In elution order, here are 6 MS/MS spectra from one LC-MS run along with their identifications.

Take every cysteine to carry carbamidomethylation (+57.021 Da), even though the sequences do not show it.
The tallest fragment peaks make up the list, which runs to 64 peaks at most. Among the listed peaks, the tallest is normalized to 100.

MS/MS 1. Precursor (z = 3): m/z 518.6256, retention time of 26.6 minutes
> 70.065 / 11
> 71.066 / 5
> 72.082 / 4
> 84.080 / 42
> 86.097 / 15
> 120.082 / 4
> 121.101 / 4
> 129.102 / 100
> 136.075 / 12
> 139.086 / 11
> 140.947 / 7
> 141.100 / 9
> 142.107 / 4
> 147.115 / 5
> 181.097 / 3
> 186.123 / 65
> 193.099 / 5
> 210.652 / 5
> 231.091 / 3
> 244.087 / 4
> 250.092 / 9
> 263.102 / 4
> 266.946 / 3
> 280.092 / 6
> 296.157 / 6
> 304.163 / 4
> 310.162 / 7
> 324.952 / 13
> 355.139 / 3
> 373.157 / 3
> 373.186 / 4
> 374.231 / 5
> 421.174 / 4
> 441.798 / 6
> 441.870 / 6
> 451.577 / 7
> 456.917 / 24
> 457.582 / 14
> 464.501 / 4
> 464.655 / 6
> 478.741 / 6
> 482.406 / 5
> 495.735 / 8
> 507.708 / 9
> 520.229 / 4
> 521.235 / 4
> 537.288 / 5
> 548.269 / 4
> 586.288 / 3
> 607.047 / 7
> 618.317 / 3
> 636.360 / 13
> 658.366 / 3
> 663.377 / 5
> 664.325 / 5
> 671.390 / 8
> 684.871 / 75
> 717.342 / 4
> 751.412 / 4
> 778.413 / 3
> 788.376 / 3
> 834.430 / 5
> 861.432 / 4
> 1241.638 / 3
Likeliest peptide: GKPPTIVDKDEGLGK (prob. 90%)
Marked peaks:
> 70.065 / 11 (imm. P)
> 71.066 / 5 (?)
> 72.082 / 4 (imm. V)
> 84.080 / 42 (imm. K-NH3)
> 86.097 / 15 (imm. L/I)
> 120.082 / 4 (?)
> 121.101 / 4 (?)
> 129.102 / 100 (y_1-H2O)
> 136.075 / 12 (?)
> 139.086 / 11 (?)
> 140.947 / 7 (?)
> 141.100 / 9 (?)
> 142.107 / 4 (?)
> 147.115 / 5 (y_1)
> 181.097 / 3 (?)
> 186.123 / 65 (b_2)
> 193.099 / 5 (?)
> 210.652 / 5 (?)
> 231.091 / 3 (?)
> 244.087 / 4 (?)
> 250.092 / 9 (?)
> 263.102 / 4 (?)
> 266.946 / 3 (?)
> 280.092 / 6 (?)
> 296.157 / 6 (?)
> 304.163 / 4 (?)
> 310.162 / 7 (?)
> 324.952 / 13 (?)
> 355.139 / 3 (?)
> 373.157 / 3 (?)
> 373.186 / 4 (?)
> 374.231 / 5 (?)
> 421.174 / 4 (?)
> 441.798 / 6 (?)
> 441.870 / 6 (?)
> 451.577 / 7 (?)
> 456.917 / 24 (y_13+++)
> 457.582 / 14 (?)
> 464.501 / 4 (?)
> 464.655 / 6 (?)
> 478.741 / 6 (?)
> 482.406 / 5 (?)
> 495.735 / 8 (?)
> 507.708 / 9 (?)
> 520.229 / 4 (?)
> 521.235 / 4 (?)
> 537.288 / 5 (y_10++)
> 548.269 / 4 (?)
> 586.288 / 3 (?)
> 607.047 / 7 (?)
> 618.317 / 3 (y_6)
> 636.360 / 13 (?)
> 658.366 / 3 (?)
> 663.377 / 5 (?)
> 664.325 / 5 (?)
> 671.390 / 8 (?)
> 684.871 / 75 (y_13++)
> 717.342 / 4 (?)
> 751.412 / 4 (?)
> 778.413 / 3 (?)
> 788.376 / 3 (?)
> 834.430 / 5 (?)
> 861.432 / 4 (y_8)
> 1241.638 / 3 (?)

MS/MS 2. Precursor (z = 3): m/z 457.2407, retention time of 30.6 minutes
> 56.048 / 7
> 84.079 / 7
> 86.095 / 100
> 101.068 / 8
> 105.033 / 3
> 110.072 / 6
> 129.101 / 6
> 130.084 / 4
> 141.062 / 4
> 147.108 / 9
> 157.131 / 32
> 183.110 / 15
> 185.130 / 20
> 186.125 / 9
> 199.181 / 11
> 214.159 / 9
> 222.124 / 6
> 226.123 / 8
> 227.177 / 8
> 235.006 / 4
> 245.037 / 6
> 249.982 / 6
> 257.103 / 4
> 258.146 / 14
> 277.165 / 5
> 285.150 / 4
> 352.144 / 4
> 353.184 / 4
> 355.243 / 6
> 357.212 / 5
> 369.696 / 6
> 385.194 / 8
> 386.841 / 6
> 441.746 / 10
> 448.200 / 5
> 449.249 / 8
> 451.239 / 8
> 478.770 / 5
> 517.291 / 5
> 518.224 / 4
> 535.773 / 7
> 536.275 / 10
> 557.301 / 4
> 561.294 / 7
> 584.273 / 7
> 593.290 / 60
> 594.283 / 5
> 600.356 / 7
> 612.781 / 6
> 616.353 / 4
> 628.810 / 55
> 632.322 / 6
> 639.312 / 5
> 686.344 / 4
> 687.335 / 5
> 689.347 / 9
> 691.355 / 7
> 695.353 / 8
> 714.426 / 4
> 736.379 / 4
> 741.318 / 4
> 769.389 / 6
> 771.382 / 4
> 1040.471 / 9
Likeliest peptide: LADSTIHDLQEK (prob. 99%)
Marked peaks:
> 56.048 / 7 (?)
> 84.079 / 7 (?)
> 86.095 / 100 (imm. L/I)
> 101.068 / 8 (?)
> 105.033 / 3 (?)
> 110.072 / 6 (imm. H)
> 129.101 / 6 (y_1-H2O)
> 130.084 / 4 (y_1-NH3)
> 141.062 / 4 (?)
> 147.108 / 9 (?)
> 157.131 / 32 (a_2)
> 183.110 / 15 (?)
> 185.130 / 20 (b_2)
> 186.125 / 9 (?)
> 199.181 / 11 (?)
> 214.159 / 9 (?)
> 222.124 / 6 (?)
> 226.123 / 8 (?)
> 227.177 / 8 (?)
> 235.006 / 4 (?)
> 245.037 / 6 (?)
> 249.982 / 6 (?)
> 257.103 / 4 (?)
> 258.146 / 14 (y_2-H2O)
> 277.165 / 5 (?)
> 285.150 / 4 (?)
> 352.144 / 4 (?)
> 353.184 / 4 (?)
> 355.243 / 6 (?)
> 357.212 / 5 (?)
> 369.696 / 6 (b_7++)
> 385.194 / 8 (y_6++)
> 386.841 / 6 (?)
> 441.746 / 10 (?)
> 448.200 / 5 (?)
> 449.249 / 8 (?)
> 451.239 / 8 (precursor-H2O+++)
> 478.770 / 5 (?)
> 517.291 / 5 (y_4)
> 518.224 / 4 (?)
> 535.773 / 7 (y_9++)
> 536.275 / 10 (?)
> 557.301 / 4 (?)
> 561.294 / 7 (?)
> 584.273 / 7 (?)
> 593.290 / 60 (y_10++)
> 594.283 / 5 (?)
> 600.356 / 7 (?)
> 612.781 / 6 (?)
> 616.353 / 4 (?)
> 628.810 / 55 (y_11++)
> 632.322 / 6 (y_5)
> 639.312 / 5 (?)
> 686.344 / 4 (?)
> 687.335 / 5 (?)
> 689.347 / 9 (?)
> 691.355 / 7 (?)
> 695.353 / 8 (?)
> 714.426 / 4 (?)
> 736.379 / 4 (?)
> 741.318 / 4 (?)
> 769.389 / 6 (y_6)
> 771.382 / 4 (?)
> 1040.471 / 9 (?)

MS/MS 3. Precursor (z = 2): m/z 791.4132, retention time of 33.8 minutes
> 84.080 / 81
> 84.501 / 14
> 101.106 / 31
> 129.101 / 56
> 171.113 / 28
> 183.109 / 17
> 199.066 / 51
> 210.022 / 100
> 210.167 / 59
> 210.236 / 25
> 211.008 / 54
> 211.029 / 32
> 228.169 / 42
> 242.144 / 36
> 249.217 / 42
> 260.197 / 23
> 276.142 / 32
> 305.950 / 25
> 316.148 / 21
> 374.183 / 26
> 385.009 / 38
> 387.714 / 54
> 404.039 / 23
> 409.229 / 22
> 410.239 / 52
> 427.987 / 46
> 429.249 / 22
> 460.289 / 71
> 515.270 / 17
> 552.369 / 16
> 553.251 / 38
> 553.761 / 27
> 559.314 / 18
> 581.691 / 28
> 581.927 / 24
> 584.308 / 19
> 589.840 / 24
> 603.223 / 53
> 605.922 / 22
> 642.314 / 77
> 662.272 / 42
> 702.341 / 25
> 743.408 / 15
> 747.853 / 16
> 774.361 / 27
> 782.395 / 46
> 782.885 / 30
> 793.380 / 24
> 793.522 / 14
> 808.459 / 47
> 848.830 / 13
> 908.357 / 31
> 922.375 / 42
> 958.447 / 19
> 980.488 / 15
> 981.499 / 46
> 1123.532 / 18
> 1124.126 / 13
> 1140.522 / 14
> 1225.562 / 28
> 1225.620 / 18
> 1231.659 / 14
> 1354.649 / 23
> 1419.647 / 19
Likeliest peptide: KVESASGDTTFQALK (prob. 90%)
Marked peaks:
> 84.080 / 81 (imm. K-NH3)
> 84.501 / 14 (?)
> 101.106 / 31 (a_1)
> 129.101 / 56 (y_1-H2O)
> 171.113 / 28 (?)
> 183.109 / 17 (?)
> 199.066 / 51 (?)
> 210.022 / 100 (?)
> 210.167 / 59 (?)
> 210.236 / 25 (?)
> 211.008 / 54 (?)
> 211.029 / 32 (?)
> 228.169 / 42 (b_2)
> 242.144 / 36 (?)
> 249.217 / 42 (?)
> 260.197 / 23 (y_2)
> 276.142 / 32 (?)
> 305.950 / 25 (?)
> 316.148 / 21 (internal-VES)
> 374.183 / 26 (?)
> 385.009 / 38 (?)
> 387.714 / 54 (?)
> 404.039 / 23 (?)
> 409.229 / 22 (?)
> 410.239 / 52 (?)
> 427.987 / 46 (?)
> 429.249 / 22 (?)
> 460.289 / 71 (?)
> 515.270 / 17 (?)
> 552.369 / 16 (?)
> 553.251 / 38 (b_11-H2O++)
> 553.761 / 27 (b_11-NH3++)
> 559.314 / 18 (?)
> 581.691 / 28 (?)
> 581.927 / 24 (?)
> 584.308 / 19 (b_6-H2O)
> 589.840 / 24 (?)
> 603.223 / 53 (?)
> 605.922 / 22 (?)
> 642.314 / 77 (b_7-NH3)
> 662.272 / 42 (?)
> 702.341 / 25 (?)
> 743.408 / 15 (?)
> 747.853 / 16 (?)
> 774.361 / 27 (b_8)
> 782.395 / 46 (precursor-H2O++)
> 782.885 / 30 (precursor-NH3++)
> 793.380 / 24 (?)
> 793.522 / 14 (?)
> 808.459 / 47 (y_7)
> 848.830 / 13 (?)
> 908.357 / 31 (?)
> 922.375 / 42 (?)
> 958.447 / 19 (b_10-H2O)
> 980.488 / 15 (y_9)
> 981.499 / 46 (?)
> 1123.532 / 18 (b_11)
> 1124.126 / 13 (?)
> 1140.522 / 14 (?)
> 1225.562 / 28 (?)
> 1225.620 / 18 (y_12)
> 1231.659 / 14 (?)
> 1354.649 / 23 (y_13)
> 1419.647 / 19 (?)

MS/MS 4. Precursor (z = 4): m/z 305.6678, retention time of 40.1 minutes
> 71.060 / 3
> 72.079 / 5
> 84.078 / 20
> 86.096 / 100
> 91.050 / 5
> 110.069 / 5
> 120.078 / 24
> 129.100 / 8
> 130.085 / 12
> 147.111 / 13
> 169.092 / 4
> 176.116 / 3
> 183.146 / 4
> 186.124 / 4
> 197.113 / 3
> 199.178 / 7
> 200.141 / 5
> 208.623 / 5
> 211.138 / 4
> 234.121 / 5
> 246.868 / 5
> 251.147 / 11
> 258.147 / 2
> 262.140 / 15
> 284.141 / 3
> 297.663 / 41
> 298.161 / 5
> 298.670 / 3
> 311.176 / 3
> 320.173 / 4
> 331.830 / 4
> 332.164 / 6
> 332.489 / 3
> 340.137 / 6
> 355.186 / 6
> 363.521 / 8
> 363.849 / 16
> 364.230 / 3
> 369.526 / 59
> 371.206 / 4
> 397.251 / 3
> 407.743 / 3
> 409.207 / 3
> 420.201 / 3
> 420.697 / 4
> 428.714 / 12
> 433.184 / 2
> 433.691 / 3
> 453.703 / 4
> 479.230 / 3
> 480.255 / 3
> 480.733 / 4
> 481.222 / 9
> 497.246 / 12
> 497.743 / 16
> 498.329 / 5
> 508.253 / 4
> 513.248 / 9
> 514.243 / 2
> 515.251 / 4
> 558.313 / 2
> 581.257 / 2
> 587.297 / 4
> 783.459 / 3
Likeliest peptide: LIHFDGKFDK (prob. 99%)
Marked peaks:
> 71.060 / 3 (?)
> 72.079 / 5 (?)
> 84.078 / 20 (?)
> 86.096 / 100 (imm. L/I)
> 91.050 / 5 (?)
> 110.069 / 5 (imm. H)
> 120.078 / 24 (imm. F)
> 129.100 / 8 (y_1-H2O)
> 130.085 / 12 (y_1-NH3)
> 147.111 / 13 (y_1)
> 169.092 / 4 (?)
> 176.116 / 3 (?)
> 183.146 / 4 (?)
> 186.124 / 4 (internal-GK)
> 197.113 / 3 (?)
> 199.178 / 7 (a_2)
> 200.141 / 5 (?)
> 208.623 / 5 (?)
> 211.138 / 4 (?)
> 234.121 / 5 (?)
> 246.868 / 5 (?)
> 251.147 / 11 (?)
> 258.147 / 2 (?)
> 262.140 / 15 (y_2)
> 284.141 / 3 (?)
> 297.663 / 41 (y_5++)
> 298.161 / 5 (?)
> 298.670 / 3 (?)
> 311.176 / 3 (?)
> 320.173 / 4 (b_8+++)
> 331.830 / 4 (y_8+++)
> 332.164 / 6 (?)
> 332.489 / 3 (?)
> 340.137 / 6 (?)
> 355.186 / 6 (y_6++)
> 363.521 / 8 (?)
> 363.849 / 16 (?)
> 364.230 / 3 (b_3)
> 369.526 / 59 (y_9+++)
> 371.206 / 4 (?)
> 397.251 / 3 (?)
> 407.743 / 3 (?)
> 409.207 / 3 (y_3)
> 420.201 / 3 (y_7-NH3++)
> 420.697 / 4 (?)
> 428.714 / 12 (y_7++)
> 433.184 / 2 (?)
> 433.691 / 3 (?)
> 453.703 / 4 (?)
> 479.230 / 3 (?)
> 480.255 / 3 (?)
> 480.733 / 4 (?)
> 481.222 / 9 (?)
> 497.246 / 12 (y_8++)
> 497.743 / 16 (?)
> 498.329 / 5 (?)
> 508.253 / 4 (?)
> 513.248 / 9 (internal-IHFD)
> 514.243 / 2 (?)
> 515.251 / 4 (?)
> 558.313 / 2 (?)
> 581.257 / 2 (?)
> 587.297 / 4 (?)
> 783.459 / 3 (?)

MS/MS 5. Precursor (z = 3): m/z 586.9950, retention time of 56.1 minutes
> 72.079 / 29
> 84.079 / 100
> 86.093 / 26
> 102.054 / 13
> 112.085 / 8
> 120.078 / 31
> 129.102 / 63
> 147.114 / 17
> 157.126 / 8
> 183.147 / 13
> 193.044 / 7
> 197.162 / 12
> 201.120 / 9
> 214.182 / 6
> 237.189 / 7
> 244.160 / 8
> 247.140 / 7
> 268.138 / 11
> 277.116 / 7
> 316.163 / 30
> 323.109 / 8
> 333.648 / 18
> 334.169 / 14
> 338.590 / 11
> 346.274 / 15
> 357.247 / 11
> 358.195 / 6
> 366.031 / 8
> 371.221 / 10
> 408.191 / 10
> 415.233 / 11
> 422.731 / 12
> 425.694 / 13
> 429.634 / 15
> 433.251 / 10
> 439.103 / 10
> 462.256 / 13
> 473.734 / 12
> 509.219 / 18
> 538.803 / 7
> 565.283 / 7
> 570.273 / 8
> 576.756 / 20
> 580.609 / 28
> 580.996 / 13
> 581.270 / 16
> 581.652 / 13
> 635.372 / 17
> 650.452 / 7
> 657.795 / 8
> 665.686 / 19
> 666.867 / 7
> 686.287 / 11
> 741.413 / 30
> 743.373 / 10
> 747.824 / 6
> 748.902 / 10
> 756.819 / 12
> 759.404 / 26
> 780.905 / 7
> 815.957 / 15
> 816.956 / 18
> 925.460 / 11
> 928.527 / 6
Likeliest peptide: KIDAARPIGEVFESVK (prob. 90%)
Marked peaks:
> 72.079 / 29 (imm. V)
> 84.079 / 100 (imm. K-NH3)
> 86.093 / 26 (?)
> 102.054 / 13 (imm. E)
> 112.085 / 8 (imm. R-NH3)
> 120.078 / 31 (imm. F)
> 129.102 / 63 (y_1-H2O)
> 147.114 / 17 (y_1)
> 157.126 / 8 (?)
> 183.147 / 13 (?)
> 193.044 / 7 (?)
> 197.162 / 12 (?)
> 201.120 / 9 (?)
> 214.182 / 6 (?)
> 237.189 / 7 (?)
> 244.160 / 8 (?)
> 247.140 / 7 (?)
> 268.138 / 11 (?)
> 277.116 / 7 (?)
> 316.163 / 30 (?)
> 323.109 / 8 (?)
> 333.648 / 18 (?)
> 334.169 / 14 (?)
> 338.590 / 11 (?)
> 346.274 / 15 (?)
> 357.247 / 11 (?)
> 358.195 / 6 (?)
> 366.031 / 8 (?)
> 371.221 / 10 (?)
> 408.191 / 10 (?)
> 415.233 / 11 (?)
> 422.731 / 12 (?)
> 425.694 / 13 (?)
> 429.634 / 15 (?)
> 433.251 / 10 (?)
> 439.103 / 10 (?)
> 462.256 / 13 (y_4)
> 473.734 / 12 (?)
> 509.219 / 18 (?)
> 538.803 / 7 (?)
> 565.283 / 7 (?)
> 570.273 / 8 (?)
> 576.756 / 20 (?)
> 580.609 / 28 (?)
> 580.996 / 13 (precursor-H2O+++)
> 581.270 / 16 (?)
> 581.652 / 13 (?)
> 635.372 / 17 (?)
> 650.452 / 7 (?)
> 657.795 / 8 (?)
> 665.686 / 19 (?)
> 666.867 / 7 (?)
> 686.287 / 11 (?)
> 741.413 / 30 (?)
> 743.373 / 10 (?)
> 747.824 / 6 (?)
> 748.902 / 10 (b_14-NH3++)
> 756.819 / 12 (?)
> 759.404 / 26 (y_14++)
> 780.905 / 7 (?)
> 815.957 / 15 (y_15++)
> 816.956 / 18 (?)
> 925.460 / 11 (?)
> 928.527 / 6 (?)

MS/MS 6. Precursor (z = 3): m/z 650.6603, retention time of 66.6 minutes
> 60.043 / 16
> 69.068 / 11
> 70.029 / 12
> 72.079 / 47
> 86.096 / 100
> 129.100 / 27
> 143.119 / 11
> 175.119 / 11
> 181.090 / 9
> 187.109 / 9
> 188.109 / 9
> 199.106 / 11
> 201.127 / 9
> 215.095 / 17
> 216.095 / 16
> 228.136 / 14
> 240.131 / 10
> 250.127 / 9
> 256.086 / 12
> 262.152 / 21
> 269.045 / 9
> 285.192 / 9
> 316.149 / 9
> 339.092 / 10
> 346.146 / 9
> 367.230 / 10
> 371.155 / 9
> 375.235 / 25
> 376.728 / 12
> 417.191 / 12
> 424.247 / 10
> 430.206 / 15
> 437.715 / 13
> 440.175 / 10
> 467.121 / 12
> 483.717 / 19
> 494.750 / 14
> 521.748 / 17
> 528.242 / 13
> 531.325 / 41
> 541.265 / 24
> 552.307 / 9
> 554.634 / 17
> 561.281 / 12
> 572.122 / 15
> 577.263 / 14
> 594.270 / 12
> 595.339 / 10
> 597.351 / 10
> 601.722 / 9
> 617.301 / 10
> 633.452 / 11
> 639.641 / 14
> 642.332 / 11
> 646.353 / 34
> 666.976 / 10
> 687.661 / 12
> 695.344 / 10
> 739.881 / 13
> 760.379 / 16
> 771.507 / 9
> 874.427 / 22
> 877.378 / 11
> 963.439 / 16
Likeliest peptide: VDSQFASLDLNNDGVLSR (prob. 90%)
Marked peaks:
> 60.043 / 16 (imm. S)
> 69.068 / 11 (?)
> 70.029 / 12 (?)
> 72.079 / 47 (imm. V)
> 86.096 / 100 (imm. L/I)
> 129.100 / 27 (?)
> 143.119 / 11 (?)
> 175.119 / 11 (y_1)
> 181.090 / 9 (?)
> 187.109 / 9 (a_2)
> 188.109 / 9 (?)
> 199.106 / 11 (?)
> 201.127 / 9 (?)
> 215.095 / 17 (?)
> 216.095 / 16 (?)
> 228.136 / 14 (?)
> 240.131 / 10 (?)
> 250.127 / 9 (?)
> 256.086 / 12 (?)
> 262.152 / 21 (y_2)
> 269.045 / 9 (?)
> 285.192 / 9 (?)
> 316.149 / 9 (internal-SLD)
> 339.092 / 10 (?)
> 346.146 / 9 (?)
> 367.230 / 10 (?)
> 371.155 / 9 (?)
> 375.235 / 25 (y_3)
> 376.728 / 12 (?)
> 417.191 / 12 (?)
> 424.247 / 10 (?)
> 430.206 / 15 (?)
> 437.715 / 13 (?)
> 440.175 / 10 (?)
> 467.121 / 12 (?)
> 483.717 / 19 (?)
> 494.750 / 14 (?)
> 521.748 / 17 (?)
> 528.242 / 13 (?)
> 531.325 / 41 (y_5)
> 541.265 / 24 (?)
> 552.307 / 9 (?)
> 554.634 / 17 (?)
> 561.281 / 12 (?)
> 572.122 / 15 (?)
> 577.263 / 14 (b_5)
> 594.270 / 12 (?)
> 595.339 / 10 (?)
> 597.351 / 10 (?)
> 601.722 / 9 (?)
> 617.301 / 10 (?)
> 633.452 / 11 (?)
> 639.641 / 14 (?)
> 642.332 / 11 (?)
> 646.353 / 34 (y_6)
> 666.976 / 10 (?)
> 687.661 / 12 (?)
> 695.344 / 10 (?)
> 739.881 / 13 (?)
> 760.379 / 16 (?)
> 771.507 / 9 (?)
> 874.427 / 22 (y_8)
> 877.378 / 11 (?)
> 963.439 / 16 (b_9)

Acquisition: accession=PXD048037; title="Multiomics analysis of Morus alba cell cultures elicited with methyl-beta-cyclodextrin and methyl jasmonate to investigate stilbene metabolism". Species of origin: Morus alba. Sample details: material: suspension culture cells; extract: total protein, phenol extraction, tryptic digest; time: 24 h. Proteins were subjected to digestion with trypsin. The spectra come from 6550 iFunnel Q-TOF LC/MS, and fragmentation was by CID.